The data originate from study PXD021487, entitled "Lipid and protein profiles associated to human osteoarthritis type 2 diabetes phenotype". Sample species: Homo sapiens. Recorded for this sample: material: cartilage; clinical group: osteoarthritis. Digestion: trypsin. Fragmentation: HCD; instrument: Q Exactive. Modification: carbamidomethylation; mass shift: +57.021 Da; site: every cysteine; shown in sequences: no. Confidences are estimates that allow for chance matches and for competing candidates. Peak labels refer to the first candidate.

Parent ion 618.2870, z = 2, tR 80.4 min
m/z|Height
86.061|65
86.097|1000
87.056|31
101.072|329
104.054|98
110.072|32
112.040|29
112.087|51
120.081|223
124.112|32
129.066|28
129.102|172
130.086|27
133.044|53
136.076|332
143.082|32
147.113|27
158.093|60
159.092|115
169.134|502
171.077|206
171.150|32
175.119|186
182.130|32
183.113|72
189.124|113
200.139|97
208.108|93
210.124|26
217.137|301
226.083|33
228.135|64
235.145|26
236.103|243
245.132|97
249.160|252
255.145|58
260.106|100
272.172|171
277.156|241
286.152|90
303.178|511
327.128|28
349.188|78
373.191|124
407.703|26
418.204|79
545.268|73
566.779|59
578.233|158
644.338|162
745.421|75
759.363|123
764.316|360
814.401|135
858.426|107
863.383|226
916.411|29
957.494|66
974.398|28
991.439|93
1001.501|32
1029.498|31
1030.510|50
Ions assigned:
175.119  y1 +R
303.178  y2 +Q
418.204  y3 +D
578.233  y4 +C
764.316  y5 +W
863.383  y6 +V
991.439  y7 +Q
245.132  b2 +LM
373.191  b3 +Q
158.093  y1-NH3
286.152  y2-NH3
217.137  a2
200.139  internal QV-CO
228.135  internal QV
260.106  internal MQ
86.097  L/I immonium
101.072  Q immonium
104.054  M immonium
112.087  R-NH3 immonium
133.044  C(cam) immonium
159.092  W immonium
Candidate: LMQVWCDQR, 0.99
Molecular formula: C52H82N16O15S2
Theoretical neutral mass: 1234.5587 Da
Bonds covered: 7 of 8
Protein match: Angiopoietin-related protein 2 (ANGPTL2, Q9UKU9)
Residues: 302-310
Residues the ladder does not order: L1-M2
Apparently also in the isolation window: IYVVDVGSEPR (2+), giving y2 272.172, b2 277.156, y5 545.268, y6 644.338, y7 759.363, y8 858.426, y9 957.494